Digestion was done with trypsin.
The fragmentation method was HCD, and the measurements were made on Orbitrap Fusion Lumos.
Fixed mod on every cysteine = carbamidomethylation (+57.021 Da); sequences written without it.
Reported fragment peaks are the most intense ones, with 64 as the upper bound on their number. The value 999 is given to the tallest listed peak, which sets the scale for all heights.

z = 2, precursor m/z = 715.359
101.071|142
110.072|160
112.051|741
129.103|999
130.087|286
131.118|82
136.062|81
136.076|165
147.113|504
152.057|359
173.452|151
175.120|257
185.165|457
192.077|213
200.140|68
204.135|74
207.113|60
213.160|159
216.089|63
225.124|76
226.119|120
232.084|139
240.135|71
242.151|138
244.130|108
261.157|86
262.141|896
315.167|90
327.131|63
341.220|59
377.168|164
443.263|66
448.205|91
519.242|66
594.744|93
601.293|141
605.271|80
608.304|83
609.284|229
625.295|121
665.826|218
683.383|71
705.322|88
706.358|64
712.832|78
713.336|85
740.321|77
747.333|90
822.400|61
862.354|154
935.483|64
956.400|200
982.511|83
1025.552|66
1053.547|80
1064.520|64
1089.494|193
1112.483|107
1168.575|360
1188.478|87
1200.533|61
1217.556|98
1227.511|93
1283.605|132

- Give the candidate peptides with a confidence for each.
  VLQGERPMAADDK (99%)

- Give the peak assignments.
  immonium Q (101.071), y(1)-H2O (129.103), y(1)-NH3 (130.087), y(1) (147.113), a(2) (185.165), b(2) (213.160), LQ internal (242.151), y(2)-H2O (244.130), y(2) (262.141), b(3) (341.220), y(3) (377.168), y(4) (448.205), y(5) (519.242), y(11)++ (609.284), y(12)++ (665.826), b(6) (683.383), prec-H2O++ (706.358), y(7) (747.333), b(9) (982.511), a(10) (1025.552), b(10) (1053.547), y(10) (1089.494), b(11) (1168.575), y(11)-NH3 (1200.533), y(11) (1217.556), b(12) (1283.605)

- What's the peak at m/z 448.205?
  The ion observed at m/z 448.205 is y(4). It represents the last 4 residues (ADDK), charge 1+.